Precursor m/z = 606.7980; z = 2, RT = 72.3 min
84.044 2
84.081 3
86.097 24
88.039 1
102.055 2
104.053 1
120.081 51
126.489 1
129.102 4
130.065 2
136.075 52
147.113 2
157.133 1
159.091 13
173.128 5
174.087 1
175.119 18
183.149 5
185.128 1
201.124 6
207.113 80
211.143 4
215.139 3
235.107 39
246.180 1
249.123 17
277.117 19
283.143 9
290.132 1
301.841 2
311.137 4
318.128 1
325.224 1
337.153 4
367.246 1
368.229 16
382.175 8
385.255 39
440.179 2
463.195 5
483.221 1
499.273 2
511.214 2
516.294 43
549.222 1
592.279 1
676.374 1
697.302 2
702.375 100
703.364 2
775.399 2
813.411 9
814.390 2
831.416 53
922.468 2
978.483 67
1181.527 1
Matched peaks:
702.375  y(5)
207.113  a(2)
978.483  y(7)
831.416  y(6)
136.075  Y immonium
120.081  F immonium
516.294  y(4)
235.107  b(2)
385.255  y(3)
86.097  L/I immonium
277.117  int. FE
175.119  y(1)
249.123  int. FE-CO
368.229  y(3)-NH3
159.091  W immonium
283.143  int. YF-CO
813.411  y(6)-H2O
382.175  b(3)
463.195  int. FEW
183.149  int. PI-CO
211.143  int. PI
311.137  int. YF
511.214  b(4)
697.302  b(5)
84.044  E-H2O immonium
499.273  y(4)-NH3
102.055  E immonium
814.390  y(6)-NH3
440.179  int. YFE
483.221  a(4)
104.053  M immonium
318.128  int. WM
367.246  y(3)-H2O
290.132  int. WM-CO
ID: AYFEWMPIR (confident, 99%)
Modified residues: none | Precursor mass error: +1.4 ppm | Matched intensity: 93% | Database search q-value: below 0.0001

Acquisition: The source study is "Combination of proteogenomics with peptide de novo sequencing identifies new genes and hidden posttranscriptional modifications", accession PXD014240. The analysed material came from Sordaria macrospora. Sample conditions: strain: R19027 (wild type); genotype: wild type; genome: PRJNA391581; material: mycelium; time: 7 days; medium: BMM liquid medium; method: trypsin digestion, pH 8. The protease here was trypsin.